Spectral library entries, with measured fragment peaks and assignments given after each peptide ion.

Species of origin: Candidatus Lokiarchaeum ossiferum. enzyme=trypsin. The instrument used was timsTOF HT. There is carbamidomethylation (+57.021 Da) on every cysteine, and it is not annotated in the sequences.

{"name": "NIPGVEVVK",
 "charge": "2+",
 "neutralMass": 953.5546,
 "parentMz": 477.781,
 "msms": [[940.49, 1], [850.50, 2], [842.38, 2], [841.40, 1], [841.39, 1], [828.51, 1], [811.39, 2], [806.39, 2], [793.41, 1], [783.90, 2], [769.35, 1], [744.42, 2], [742.36, 1], [741.39, 1], [736.41, 2], [730.43, 2], [729.46, 1], [727.45, 1], [727.44, 100, "y7"], [727.41, 4], [727.40, 3], [726.42, 2], [726.40, 2], [704.31, 3], [697.34, 2], [682.32, 2], [679.31, 1], [668.21, 1], [667.19, 2], [660.36, 2], [658.32, 1], [647.32, 2], [639.43, 1], [637.43, 1], [630.38, 6, "y6"], [630.38, 2], [630.37, 2], [630.19, 1], [623.31, 2], [622.32, 2], [621.35, 2], [621.27, 1], [616.37, 1], [616.36, 1], [614.23, 3], [612.21, 2], [608.33, 2], [604.33, 2], [602.19, 2], [599.24, 3], [597.32, 2], [582.29, 2], [581.33, 15, "int. PGVEVV"], [580.30, 1], [580.27, 2], [573.37, 2, "y5"], [566.37, 1], [553.34, 2], [553.33, 1], [545.26, 2], [538.35, 1], [535.31, 2], [508.31, 1], [503.77, 2], [503.21, 1], [496.26, 2], [482.27, 3], [482.26, 8, "int. PGVEV"], [482.25, 2], [481.10, 1], [474.29, 2, "y4"], [474.29, 1], [460.66, 2], [454.27, 2], [441.85, 4], [441.08, 2], [439.15, 2], [437.23, 1], [415.20, 2], [408.86, 3], [404.22, 2], [404.21, 3], [394.17, 1], [387.20, 2], [385.21, 3, "int. GVEV"], [385.20, 2], [383.19, 15], [365.16, 4], [364.74, 3], [364.22, 17, "y7^2+"], [354.20, 2], [346.25, 2], [345.24, 2], [341.22, 1], [339.19, 3], [337.19, 2], [324.16, 3], [254.15, 2], [228.17, 2, "y2-H2O"], [200.14, 3, "a2"]]}
Assignment confidence: 0.95

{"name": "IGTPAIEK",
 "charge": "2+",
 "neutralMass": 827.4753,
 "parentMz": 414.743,
 "msms": [[924.53, 3], [829.38, 3], [820.41, 4], [795.46, 4], [794.32, 4], [716.42, 3], [716.39, 6], [716.37, 3], [715.40, 100, "y7"], [715.36, 3], [698.41, 3], [698.36, 3, "y7-NH3"], [697.40, 3], [697.39, 25, "y7-H2O"], [697.37, 5], [688.34, 3], [684.31, 3], [659.37, 4], [658.38, 29, "y6"], [657.30, 3], [642.28, 4], [640.37, 6, "y6-H2O"], [634.32, 2], [616.37, 3], [573.26, 3], [565.26, 3], [561.78, 2], [561.22, 5], [558.32, 11], [557.35, 3], [557.33, 78, "y5"], [555.26, 4], [553.27, 3], [551.28, 6], [544.21, 3], [541.24, 3], [540.31, 2, "y5-NH3"], [534.08, 3], [525.20, 3], [512.27, 3], [509.24, 3], [509.23, 4], [508.25, 4], [498.31, 6], [496.26, 3], [491.21, 5], [488.27, 3], [482.20, 3], [479.25, 3], [478.19, 4], [474.19, 3], [461.26, 3], [460.28, 3], [460.27, 5, "y4"], [448.20, 3], [443.24, 2], [442.53, 4], [440.26, 3], [440.25, 4, "b5"], [440.19, 3], [433.87, 5], [429.25, 3], [429.23, 5], [422.24, 10, "b5-H2O"], [411.23, 5], [411.22, 7, "int. PAIE"], [408.14, 3], [406.24, 4], [405.74, 3, "parent-H2O^2+"], [405.73, 9], [405.21, 3], [400.18, 3], [398.22, 3], [393.24, 5], [393.18, 4], [390.24, 3], [389.25, 3], [389.24, 2, "y3"], [388.17, 4], [383.23, 4], [370.17, 3], [349.19, 4, "y7-H2O^2+"], [349.18, 6], [336.17, 7], [335.09, 3], [330.19, 4], [327.16, 3], [320.69, 4, "y6-H2O^2+"], [314.17, 3, "int. AIE"], [313.18, 5], [309.15, 3], [283.07, 3], [282.18, 4, "int. PAI"], [279.17, 11, "y5^2+"], [277.14, 6], [254.19, 3], [254.18, 4], [254.15, 4, "b3-H2O"], [243.13, 6], [193.21, 3]]}
Assignment confidence: 0.98

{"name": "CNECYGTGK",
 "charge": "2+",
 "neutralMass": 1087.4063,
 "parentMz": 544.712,
 "msms": [[959.46, 21], [945.46, 15], [939.35, 20], [928.38, 100, "y8"], [921.36, 15], [894.34, 22], [893.36, 28], [869.36, 14], [868.27, 13, "b7-NH3"], [847.43, 14], [847.40, 20], [845.44, 15], [839.44, 28], [837.34, 18], [832.24, 15], [827.40, 21], [827.38, 22], [815.33, 18], [814.35, 87, "y7"], [812.38, 15], [804.38, 22], [801.34, 14], [798.45, 16], [798.38, 17], [788.51, 14], [774.40, 17], [772.41, 17], [771.32, 23], [759.36, 20], [754.37, 18], [751.33, 22], [724.34, 24], [716.33, 18], [706.33, 25], [699.22, 29], [694.34, 18], [693.17, 32], [693.16, 13], [686.28, 18], [685.30, 89, "y6"], [684.19, 24], [656.34, 21], [652.40, 23], [646.31, 17], [645.26, 15], [638.34, 17], [636.20, 20], [626.29, 28], [611.21, 16], [610.27, 21], [599.34, 25], [587.13, 18], [573.24, 17], [548.18, 14], [541.32, 23], [537.19, 38], [536.28, 16], [536.20, 40, "parent-NH3^2+"], [536.19, 32], [535.80, 51], [535.71, 17, "parent-H2O^2+"], [533.23, 35], [527.27, 18], [526.78, 19], [526.29, 42], [525.27, 13], [525.27, 14, "y5"], [522.75, 28], [515.18, 14], [514.30, 21], [512.11, 26], [509.27, 60], [497.28, 17], [495.26, 17], [490.18, 23], [487.76, 25], [480.76, 27], [480.25, 24], [480.21, 15], [476.18, 28], [473.18, 40], [473.17, 27], [464.75, 20], [462.16, 28], [456.21, 19], [424.19, 15], [404.13, 15], [404.12, 31, "b3"], [402.17, 23], [387.10, 30, "b3-NH3"], [373.17, 29], [363.20, 29], [362.21, 53, "y4"], [362.20, 17], [325.11, 18], [315.20, 39], [288.18, 30], [241.03, 19], [230.10, 16], [230.06, 18]]}
Assignment confidence: 0.99

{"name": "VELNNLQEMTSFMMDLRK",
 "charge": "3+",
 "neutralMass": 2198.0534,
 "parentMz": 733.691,
 "msms": [[1388.61, 13, "y11"], [1133.99, 20], [1085.06, 17], [1058.16, 24], [1054.95, 18], [1052.01, 20], [1051.48, 16], [1050.52, 19, "y17^2+"], [1042.65, 19], [1033.98, 14], [1027.52, 18, "y8"], [1012.01, 18], [994.53, 16], [994.52, 21], [992.46, 18], [986.47, 45], [985.99, 96, "y16^2+"], [985.96, 14], [977.47, 25, "y16-NH3^2+"], [976.98, 14, "y16-H2O^2+"], [971.96, 16], [970.44, 16], [966.26, 25], [959.68, 28], [941.49, 15], [939.43, 20], [935.41, 38], [933.16, 16], [930.44, 52], [929.98, 15], [929.43, 100, "y15^2+"], [928.94, 15], [923.45, 41, "b8-NH3"], [921.41, 14], [921.37, 13], [920.93, 17, "y15-NH3^2+"], [916.92, 14], [911.62, 15], [907.78, 20], [899.46, 19], [898.51, 15], [883.98, 20], [877.96, 15], [872.93, 20], [872.42, 43, "y14^2+"], [872.38, 18], [863.91, 18, "y14-NH3^2+"], [835.48, 14], [826.39, 15], [822.90, 20], [815.90, 21], [793.41, 52, "y6"], [763.39, 17], [760.86, 22], [759.37, 15], [758.85, 35, "y12^2+"], [751.21, 28], [750.32, 26], [728.37, 17], [713.01, 18], [701.01, 16], [695.34, 39], [695.00, 19], [689.17, 24], [682.42, 13], [662.36, 46, "y5"], [661.28, 19], [658.32, 17], [657.96, 30], [657.66, 16, "y16^3+"], [651.65, 20], [647.70, 16], [646.98, 16], [641.65, 14], [620.29, 21], [615.81, 18], [614.93, 21], [600.63, 17], [598.24, 14], [582.61, 23], [581.94, 13], [572.24, 21], [570.93, 19], [564.66, 16], [555.71, 16], [554.26, 16], [553.25, 17, "b5-NH3"], [547.20, 15], [545.24, 18], [522.26, 21], [509.67, 27], [489.24, 13], [456.24, 20, "b4"], [454.21, 14], [417.30, 18], [409.24, 13], [401.21, 28], [342.20, 34, "b3"], [342.20, 15], [229.11, 48, "b2"]]}
Assignment confidence: 0.99